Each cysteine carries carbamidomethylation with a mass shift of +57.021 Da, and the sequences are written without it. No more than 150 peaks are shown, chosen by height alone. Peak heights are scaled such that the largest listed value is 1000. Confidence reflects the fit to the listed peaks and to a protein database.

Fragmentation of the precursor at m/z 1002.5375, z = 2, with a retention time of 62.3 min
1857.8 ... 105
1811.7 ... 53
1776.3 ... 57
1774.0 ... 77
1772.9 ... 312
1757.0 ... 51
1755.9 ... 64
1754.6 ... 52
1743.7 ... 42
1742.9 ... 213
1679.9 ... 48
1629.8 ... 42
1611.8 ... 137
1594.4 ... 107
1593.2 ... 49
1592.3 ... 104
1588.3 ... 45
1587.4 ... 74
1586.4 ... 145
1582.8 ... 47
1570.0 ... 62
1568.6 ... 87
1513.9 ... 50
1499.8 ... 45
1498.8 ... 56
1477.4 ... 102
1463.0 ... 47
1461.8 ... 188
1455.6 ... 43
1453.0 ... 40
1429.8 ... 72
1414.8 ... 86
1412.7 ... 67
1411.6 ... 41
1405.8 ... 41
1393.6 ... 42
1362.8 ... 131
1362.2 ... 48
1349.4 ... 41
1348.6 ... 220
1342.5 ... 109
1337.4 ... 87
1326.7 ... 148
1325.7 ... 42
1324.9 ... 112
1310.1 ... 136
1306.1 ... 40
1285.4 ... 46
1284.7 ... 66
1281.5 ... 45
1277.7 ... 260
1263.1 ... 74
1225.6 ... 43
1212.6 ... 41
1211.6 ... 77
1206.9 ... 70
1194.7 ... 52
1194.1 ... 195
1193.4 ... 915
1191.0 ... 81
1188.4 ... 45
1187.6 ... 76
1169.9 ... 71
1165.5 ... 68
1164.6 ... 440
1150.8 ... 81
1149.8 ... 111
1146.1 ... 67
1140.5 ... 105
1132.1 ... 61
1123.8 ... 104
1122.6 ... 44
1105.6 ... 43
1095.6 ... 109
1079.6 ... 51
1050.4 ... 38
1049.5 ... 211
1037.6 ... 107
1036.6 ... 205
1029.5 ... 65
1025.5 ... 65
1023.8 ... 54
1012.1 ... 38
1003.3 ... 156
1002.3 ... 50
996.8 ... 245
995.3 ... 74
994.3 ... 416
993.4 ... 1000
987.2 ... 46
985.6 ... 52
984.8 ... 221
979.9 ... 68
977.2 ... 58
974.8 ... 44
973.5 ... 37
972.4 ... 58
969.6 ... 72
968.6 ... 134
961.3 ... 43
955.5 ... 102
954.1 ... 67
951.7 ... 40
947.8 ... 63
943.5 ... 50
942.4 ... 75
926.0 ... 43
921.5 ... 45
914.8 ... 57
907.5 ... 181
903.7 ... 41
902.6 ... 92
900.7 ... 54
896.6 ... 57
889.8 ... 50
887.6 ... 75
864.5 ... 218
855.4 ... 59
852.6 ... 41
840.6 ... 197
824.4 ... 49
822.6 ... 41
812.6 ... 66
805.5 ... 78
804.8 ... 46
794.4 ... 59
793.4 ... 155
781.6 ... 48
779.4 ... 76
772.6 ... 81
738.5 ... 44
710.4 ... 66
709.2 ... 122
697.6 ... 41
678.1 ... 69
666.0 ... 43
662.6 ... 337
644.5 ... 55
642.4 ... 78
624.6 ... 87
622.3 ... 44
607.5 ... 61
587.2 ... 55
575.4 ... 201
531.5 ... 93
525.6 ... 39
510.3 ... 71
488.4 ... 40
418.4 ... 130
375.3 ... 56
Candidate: QTITVLALDNAAMSSLLDK [near certain, 99%]
Modified residues: none; Explained intensity: 33%; Cleavages seen: 13 of 18; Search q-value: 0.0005; Neutral mass: 2003.060 Da; Order not shown by the fragments: Q1-V5, N10-A11
Annotation:
| m/z | ion |
|---|---|
| 375.3 | y3 |
| 488.4 | y4 |
| 575.4 | y5 |
| 662.6 | y6 |
| 793.4 | y7 |
| 864.5 | y8 |
| 1049.5 | y10 |
| 1164.6 | y11 |
| 1277.7 | y12 |
| 1348.6 | y13 |
| 1461.8 | y14 |
| 840.6 | b8 |
| 955.5 | b9 |
| 1140.5 | b11 |
| 1211.6 | b12 |
| 1342.5 | b13 |
| 1429.8 | b14 |
| 1629.8 | b16 |
| 1742.9 | b17 |
| 1857.8 | b18 |
| 1122.6 | b11-H2O |
| 1194.7 | b12-NH3 |
| 1412.7 | b14-NH3 |
| 1498.8 | b15-H2O |
| 1611.8 | b16-H2O |
| 812.6 | a8 |
| 993.4 | precursor-H2O++ |
| 794.4 | y7 iso1 |
| 1050.4 | y10 iso1 |
| 1165.5 | y11 iso1 |
| 1212.6 | b12 iso1 |

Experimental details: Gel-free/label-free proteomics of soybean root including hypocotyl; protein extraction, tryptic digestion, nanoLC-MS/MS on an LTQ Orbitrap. Proteins were proteolysed with trypsin. The mass spectrometer used for acquisition was LTQ Orbitrap. Expect fragment mass errors of up to 0.5 m/z.